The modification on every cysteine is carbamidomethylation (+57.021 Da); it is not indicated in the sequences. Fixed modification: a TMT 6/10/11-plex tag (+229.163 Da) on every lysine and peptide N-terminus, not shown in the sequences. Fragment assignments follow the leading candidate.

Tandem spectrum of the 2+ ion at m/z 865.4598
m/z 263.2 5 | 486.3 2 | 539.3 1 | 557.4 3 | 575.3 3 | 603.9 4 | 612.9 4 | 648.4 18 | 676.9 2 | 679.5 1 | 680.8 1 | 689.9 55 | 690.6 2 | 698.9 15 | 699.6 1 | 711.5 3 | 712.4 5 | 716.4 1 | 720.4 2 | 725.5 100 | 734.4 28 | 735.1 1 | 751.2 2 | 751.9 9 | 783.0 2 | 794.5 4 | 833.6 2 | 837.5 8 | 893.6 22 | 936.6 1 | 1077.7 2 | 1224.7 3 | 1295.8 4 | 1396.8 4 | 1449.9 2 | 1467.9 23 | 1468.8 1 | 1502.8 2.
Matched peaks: 263.2 (y2 +PF), 837.5 (y8), 679.5 (b4), 794.5 (b5 +D), 893.6 (b6 +V), 1077.7 (b8 +PS), 1224.7 (b9 +F), 612.9 (b9 2+), 1295.8 (b10 +A), 648.4 (b10 2+), 1396.8 (b11 +T), 698.9 (b11 2+), 1467.9 (b12 +A), 734.4 (b12 2+), 783.0 (b13 2+ +P), 603.9 (b9-H2O 2+), 689.9 (b11-H2O 2+), 725.5 (b12-H2O 2+), 1468.8 (b12 iso1)
Best candidate: IQHADVPSFATAPF
Confidence in the match: confident
Modified residues: only the fixed ones; Molecular formula: C78[13C]4H121N18[15N]O22; Calculated monoisotopic mass: 1728.9038 Da; Error: +0.7 ppm; Share of listed intensity explained: 87%; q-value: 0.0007; Protein match: Tubulin--tyrosine ligase-like protein 12 (TTLL12, Q14166); Residues: 201-214; Peptide ends: one end was not made by the enzyme; Order not shown by the fragments: I1-A4, P7-S8

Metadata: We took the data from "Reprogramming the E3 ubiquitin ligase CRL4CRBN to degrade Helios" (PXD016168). The sample originates from Homo sapiens. The digestion used trypsin. Recorded with CID fragmentation (instrument: Orbitrap Fusion Lumos). The fragment scans are low resolution (about ±0.5 m/z).